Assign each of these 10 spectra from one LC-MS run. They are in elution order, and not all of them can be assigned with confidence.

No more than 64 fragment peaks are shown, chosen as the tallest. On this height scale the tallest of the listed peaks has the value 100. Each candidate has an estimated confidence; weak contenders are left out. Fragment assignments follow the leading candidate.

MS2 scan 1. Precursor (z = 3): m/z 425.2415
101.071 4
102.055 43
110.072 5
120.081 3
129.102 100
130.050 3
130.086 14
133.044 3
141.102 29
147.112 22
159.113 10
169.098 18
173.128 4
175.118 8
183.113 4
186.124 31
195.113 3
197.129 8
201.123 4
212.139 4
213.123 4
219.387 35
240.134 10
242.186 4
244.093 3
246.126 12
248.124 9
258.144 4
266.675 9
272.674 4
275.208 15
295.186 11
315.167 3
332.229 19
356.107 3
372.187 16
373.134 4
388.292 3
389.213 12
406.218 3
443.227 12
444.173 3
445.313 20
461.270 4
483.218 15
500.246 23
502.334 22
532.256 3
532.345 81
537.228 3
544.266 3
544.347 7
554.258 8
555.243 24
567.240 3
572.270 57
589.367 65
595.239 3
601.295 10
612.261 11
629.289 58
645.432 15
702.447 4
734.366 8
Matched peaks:
* 147.11 = y1
* 275.21 = y2
* 388.29 = y3
* 445.31 = y4
* 532.35 = y5
* 266.68 = y5^2+
* 645.43 = y6
* 372.19 = b3
* 500.25 = b4
* 629.29 = b5
* 129.10 = y1-H2O
* 130.09 = y1-NH3
* 240.13 = b2-NH3
* 120.08 = b2-H2O^2+
* 483.22 = b4-NH3
* 612.26 = b5-NH3
* 601.30 = a5
* 258.14 = int ISG
* 373.13 = int DQE
* 444.17 = int ADQE
* 101.07 = imm. Q
* 102.06 = imm. E
Assignment: K(+57.02)ADQEISGLKK
ID confidence: 55%
Next best: (+57.02)-KADQEISGLKK (prob. 20%)

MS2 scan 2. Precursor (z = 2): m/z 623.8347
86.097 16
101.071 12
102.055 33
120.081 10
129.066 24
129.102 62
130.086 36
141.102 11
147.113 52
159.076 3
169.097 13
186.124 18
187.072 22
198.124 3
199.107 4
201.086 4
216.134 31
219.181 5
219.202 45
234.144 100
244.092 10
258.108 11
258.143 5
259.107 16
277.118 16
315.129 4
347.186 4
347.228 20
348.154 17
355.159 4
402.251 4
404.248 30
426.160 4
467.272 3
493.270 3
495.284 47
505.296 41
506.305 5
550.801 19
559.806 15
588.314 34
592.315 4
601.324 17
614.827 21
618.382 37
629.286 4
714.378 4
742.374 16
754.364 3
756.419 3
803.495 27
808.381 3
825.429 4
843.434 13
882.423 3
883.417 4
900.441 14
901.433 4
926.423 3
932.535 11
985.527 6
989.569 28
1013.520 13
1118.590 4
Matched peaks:
* 147.11 = y1
* 234.14 = y2
* 347.23 = y3
* 404.25 = y4
* 505.30 = y5
* 618.38 = y6
* 803.50 = y7
* 402.25 = y7^2+
* 932.54 = y8
* 989.57 = y9
* 495.28 = y9^2+
* 1118.59 = y10
* 559.81 = y10^2+
* 588.31 = y11^2+
* 129.07 = b2
* 258.11 = b3
* 315.13 = b4
* 629.29 = b6
* 742.37 = b7
* 900.44 = b9
* 1013.52 = b10
* 129.10 = y1-H2O
* 130.09 = y1-NH3
* 216.13 = y2-H2O
* 550.80 = y10-H2O^2+
* 426.16 = b5-H2O
* 882.42 = b9-H2O
* 883.42 = b9-NH3
* 101.07 = a2
* 714.38 = a7
* 985.53 = a10
* 614.83 = p-H2O^2+
* 159.08 = int TG
* 187.07 = int GE
* 244.09 = int GEG
* 258.14 = int GLS
* 86.10 = imm. L/I
* 102.06 = imm. E
Assignment: AGEGEK(+57.02)LTGLSK
ID confidence: 75%

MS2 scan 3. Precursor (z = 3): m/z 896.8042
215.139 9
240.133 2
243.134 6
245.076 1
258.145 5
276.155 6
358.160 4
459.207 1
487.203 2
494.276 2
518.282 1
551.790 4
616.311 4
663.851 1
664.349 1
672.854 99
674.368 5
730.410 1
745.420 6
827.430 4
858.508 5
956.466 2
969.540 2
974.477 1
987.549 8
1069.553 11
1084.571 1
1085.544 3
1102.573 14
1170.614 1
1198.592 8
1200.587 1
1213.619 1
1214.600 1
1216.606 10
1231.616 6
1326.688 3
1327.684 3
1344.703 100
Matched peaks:
* 674.37 = y6
* 745.42 = y7
* 858.51 = y8
* 987.55 = y9
* 494.28 = y9^2+
* 1102.57 = y10
* 551.79 = y10^2+
* 1214.60 = y22^2+
* 258.15 = b3
* 969.54 = y9-H2O
* 1084.57 = y10-H2O
* 1085.54 = y10-NH3
* 1231.62 = y11-H2O
* 616.31 = y11-H2O^2+
* 240.13 = b3-H2O
Assignment: TGVVTQGVKHSMNPFDEIAVEEAVK isolated at M+3
ID confidence: 85%
Share of listed intensity explained: 20%; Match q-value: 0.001; Residues the ladder does not order: T1-V3, V4-F15, V20-K25

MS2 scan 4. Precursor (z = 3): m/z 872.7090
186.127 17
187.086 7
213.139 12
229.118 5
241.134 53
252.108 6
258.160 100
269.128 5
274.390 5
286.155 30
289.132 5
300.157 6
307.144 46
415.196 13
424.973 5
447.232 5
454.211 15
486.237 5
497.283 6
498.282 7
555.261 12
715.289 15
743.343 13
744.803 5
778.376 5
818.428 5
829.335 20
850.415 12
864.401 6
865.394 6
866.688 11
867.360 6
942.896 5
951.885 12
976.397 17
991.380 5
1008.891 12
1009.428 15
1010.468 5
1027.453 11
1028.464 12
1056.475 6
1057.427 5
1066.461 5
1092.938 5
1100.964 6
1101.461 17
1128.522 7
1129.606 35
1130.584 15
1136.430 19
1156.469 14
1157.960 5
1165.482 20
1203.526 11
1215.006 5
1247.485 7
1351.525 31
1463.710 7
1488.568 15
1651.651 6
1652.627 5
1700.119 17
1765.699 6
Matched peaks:
* 307.14 = y2
* 454.21 = y3
* 555.26 = y4
* 715.29 = y5
* 829.34 = y6
* 976.40 = y7
* 1136.43 = y8
* 1351.53 = y10
* 1488.57 = y11
* 744.80 = y11^2+
* 1651.65 = y12
* 1765.70 = y13
* 951.89 = y14^2+
* 1008.89 = y15^2+
* 1100.96 = y17^2+
* 1165.48 = y18^2+
* 1215.01 = y19^2+
* 286.16 = b2
* 415.20 = b3
* 486.24 = b4
* 850.42 = b7
* 289.13 = y2-H2O
* 269.13 = y4-H2O^2+
* 1247.49 = y9-NH3
* 1156.47 = y18-H2O^2+
* 258.16 = a2
* 866.69 = p-NH3^3+
* 229.12 = int VE
* 252.11 = int NH
* 300.16 = int VEA
* 1101.46 = y17^2+ M+1
Assignment: WVEALNHNYHSQC(+57.02)FNC(+57.02)TFC(+57.02)K isolated at M+1
ID confidence: 99%
Share of listed intensity explained: 60%; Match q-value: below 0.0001; Residues the ladder does not order: S11-Q12, C19-K20

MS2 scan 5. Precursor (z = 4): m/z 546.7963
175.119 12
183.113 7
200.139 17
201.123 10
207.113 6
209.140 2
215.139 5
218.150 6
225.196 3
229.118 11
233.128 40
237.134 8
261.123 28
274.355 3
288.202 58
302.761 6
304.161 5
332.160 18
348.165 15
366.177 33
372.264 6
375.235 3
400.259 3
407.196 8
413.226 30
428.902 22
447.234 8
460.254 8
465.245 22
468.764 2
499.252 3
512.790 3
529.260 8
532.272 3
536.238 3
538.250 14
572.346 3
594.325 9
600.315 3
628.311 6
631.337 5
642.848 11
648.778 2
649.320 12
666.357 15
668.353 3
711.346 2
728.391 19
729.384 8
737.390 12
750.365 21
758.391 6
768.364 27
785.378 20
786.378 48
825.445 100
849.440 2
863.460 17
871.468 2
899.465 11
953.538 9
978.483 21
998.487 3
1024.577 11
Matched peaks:
* 175.12 = y1
* 288.20 = y2
* 532.27 = y4
* 631.34 = y5
* 728.39 = y6
* 825.45 = y7
* 413.23 = y7^2+
* 953.54 = y8
* 1024.58 = y9
* 512.79 = y9^2+
* 594.33 = y10^2+
* 642.85 = y11^2+
* 428.90 = y11^3+
* 229.12 = b2
* 366.18 = b3
* 465.25 = b4
* 233.13 = b4^2+
* 628.31 = b5
* 786.38 = b7
* 899.47 = b8
* 468.76 = y8-NH3^2+
* 348.17 = b3-H2O
* 447.23 = b4-H2O
* 711.35 = b6-H2O
* 768.36 = b7-H2O
* 201.12 = a2
* 600.32 = a5
* 871.47 = a8
* 200.14 = int AK
* 209.14 = int VH-CO
* 237.13 = int VH
* 261.12 = int PY
* 332.16 = int PYA
* 460.25 = int PYAK
* 538.25 = int PPVED
Assignment: EVHVYTGIPYAKPPVEDLR isolated at M+1
ID confidence: 99%
Share of listed intensity explained: 74%; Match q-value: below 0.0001; Residues the ladder does not order: E1-V2, T6-G7, E16-D17

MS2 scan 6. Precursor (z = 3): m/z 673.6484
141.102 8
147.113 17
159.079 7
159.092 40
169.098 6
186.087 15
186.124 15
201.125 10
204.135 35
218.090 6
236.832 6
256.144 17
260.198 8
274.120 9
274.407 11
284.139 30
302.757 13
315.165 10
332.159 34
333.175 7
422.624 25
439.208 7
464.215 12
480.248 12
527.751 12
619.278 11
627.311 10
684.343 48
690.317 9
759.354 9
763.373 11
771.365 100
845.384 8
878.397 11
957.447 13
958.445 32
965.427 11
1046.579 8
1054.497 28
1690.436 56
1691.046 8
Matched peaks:
* 147.11 = y1
* 204.14 = y2
* 333.18 = y3
* 480.25 = y4
* 627.31 = y5
* 684.34 = y6
* 771.37 = y7
* 957.45 = y8
* 1054.50 = y9
* 527.75 = y9^2+
* 464.22 = b3
* 763.37 = b5
* 878.40 = b6
* 965.43 = b7
* 186.12 = y2-H2O
* 315.17 = y3-H2O
* 332.16 = b2-NH3
* 256.14 = int PW-CO
* 274.12 = int WS
* 284.14 = int PW
* 159.09 = imm. W
Assignment: YK(+57.02)DWLDSPWSGFFEGK
ID confidence: 50%
Next best: (+57.02)-YKDWLDSPWSGFFEGK (prob. 20%)

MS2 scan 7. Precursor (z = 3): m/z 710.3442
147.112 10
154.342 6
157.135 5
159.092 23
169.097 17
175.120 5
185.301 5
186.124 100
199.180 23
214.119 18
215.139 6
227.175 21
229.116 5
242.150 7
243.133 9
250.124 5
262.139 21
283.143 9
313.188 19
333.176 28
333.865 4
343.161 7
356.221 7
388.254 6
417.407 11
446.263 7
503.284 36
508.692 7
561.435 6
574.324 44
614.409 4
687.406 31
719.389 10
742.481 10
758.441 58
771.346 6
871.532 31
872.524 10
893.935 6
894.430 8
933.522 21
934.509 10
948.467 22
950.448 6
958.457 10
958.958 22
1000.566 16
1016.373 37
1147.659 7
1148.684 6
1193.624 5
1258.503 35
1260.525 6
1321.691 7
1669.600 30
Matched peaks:
* 147.11 = y1
* 262.14 = y2
* 333.18 = y3
* 446.26 = y4
* 503.28 = y5
* 574.32 = y6
* 687.41 = y7
* 758.44 = y8
* 871.53 = y9
* 1000.57 = y10
* 1321.69 = y13
* 893.94 = y17^2+
* 958.46 = y18^2+
* 214.12 = b2
* 343.16 = b3
* 1016.37 = b9
* 1258.50 = b11
* 186.12 = a2
* 215.14 = int IE-CO
* 242.15 = int LAG
* 243.13 = int IE
* 313.19 = int ALAG
* 356.22 = int IEI
* 894.43 = y17^2+ M+1
Assignment: NVEGMNYADIEIALAGLADK and a sodium ion in place of a proton (+21.982 Da), position not fixed by the fragments
ID confidence: 90%

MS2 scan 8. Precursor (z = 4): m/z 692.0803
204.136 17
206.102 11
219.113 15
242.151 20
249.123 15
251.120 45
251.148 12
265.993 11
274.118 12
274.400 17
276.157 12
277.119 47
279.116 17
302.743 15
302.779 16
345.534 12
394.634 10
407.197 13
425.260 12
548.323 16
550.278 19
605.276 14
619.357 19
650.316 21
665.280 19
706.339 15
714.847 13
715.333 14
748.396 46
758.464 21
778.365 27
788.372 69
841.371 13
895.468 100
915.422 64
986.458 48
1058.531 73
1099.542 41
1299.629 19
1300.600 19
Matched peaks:
* 276.16 = y2
* 407.20 = y3
* 665.28 = y5
* 778.37 = y6
* 915.42 = y7
* 986.46 = y8
* 1099.54 = y9
* 550.28 = y9^2+
* 1299.63 = y11
* 650.32 = y11^2+
* 714.85 = y12^2+
* 788.37 = y13^2+
* 548.32 = b5
* 619.36 = b6
* 748.40 = b7
* 895.47 = b8
* 1058.53 = b9
* 1300.60 = b22-H2O^2+
* 249.12 = int EF-CO
* 251.12 = int MF-CO
* 277.12 = int EF
* 279.12 = int MF
Assignment: SPLHLAEFYMFEAELAHLEEMEK isolated at M+1
ID confidence: 99%
Share of listed intensity explained: 75%; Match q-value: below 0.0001; Residues the ladder does not order: S1-L5, A13-E14, E22-K23

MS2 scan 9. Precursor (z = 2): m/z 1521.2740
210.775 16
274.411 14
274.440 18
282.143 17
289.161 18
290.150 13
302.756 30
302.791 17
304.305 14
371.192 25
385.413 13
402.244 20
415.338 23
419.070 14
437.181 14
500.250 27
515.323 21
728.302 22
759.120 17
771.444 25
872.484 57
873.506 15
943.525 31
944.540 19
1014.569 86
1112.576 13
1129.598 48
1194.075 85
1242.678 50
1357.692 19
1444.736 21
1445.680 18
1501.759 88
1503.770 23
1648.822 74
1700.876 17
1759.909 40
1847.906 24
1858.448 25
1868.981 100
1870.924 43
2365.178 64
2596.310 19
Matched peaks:
* 289.16 = y3
* 402.24 = y4
* 873.51 = y8
* 944.54 = y9
* 500.25 = b5-H2O
Assignment: IM(+15.99)ASVFYEVSTRTQC(+57.02)SFAAAMLRLGGR isolated at M+3
ID confidence: 45%
Next best: IMASVFYEVSTRTQC(+57.02)SFAAAM(+15.99)LRLGGR isolated at M+3 (prob. 15%)

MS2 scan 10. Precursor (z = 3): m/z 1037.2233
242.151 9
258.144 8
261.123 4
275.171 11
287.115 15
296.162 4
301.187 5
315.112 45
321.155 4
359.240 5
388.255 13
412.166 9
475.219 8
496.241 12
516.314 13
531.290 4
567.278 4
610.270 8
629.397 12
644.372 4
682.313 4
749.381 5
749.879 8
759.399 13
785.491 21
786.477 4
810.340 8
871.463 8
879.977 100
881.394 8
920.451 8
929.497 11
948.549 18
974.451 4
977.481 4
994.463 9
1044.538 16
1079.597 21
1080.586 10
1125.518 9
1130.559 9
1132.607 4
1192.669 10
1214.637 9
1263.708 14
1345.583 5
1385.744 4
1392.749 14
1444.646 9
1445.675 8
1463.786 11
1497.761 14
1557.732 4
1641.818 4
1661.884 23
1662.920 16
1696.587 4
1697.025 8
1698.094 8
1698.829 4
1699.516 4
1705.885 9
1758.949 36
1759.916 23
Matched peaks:
* 301.19 = y3
* 920.45 = y8
* 1132.61 = y10
* 1705.89 = y15
* 977.48 = b9
* 1214.64 = y11-NH3
* 1385.74 = b13-H2O
* 1192.67 = b22-H2O^2+
Assignment: QQHPSLSAQLLSIPYVDVLVVNMQFPGK isolated at M+1
ID confidence: 35%

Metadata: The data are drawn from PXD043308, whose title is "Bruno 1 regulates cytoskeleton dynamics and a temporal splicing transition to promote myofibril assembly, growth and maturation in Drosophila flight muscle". Sample from Drosophila melanogaster. The sample: material: flight muscle. Digestion: trypsin. Acquisition details: instrument Q Exactive HF, fragmentation HCD.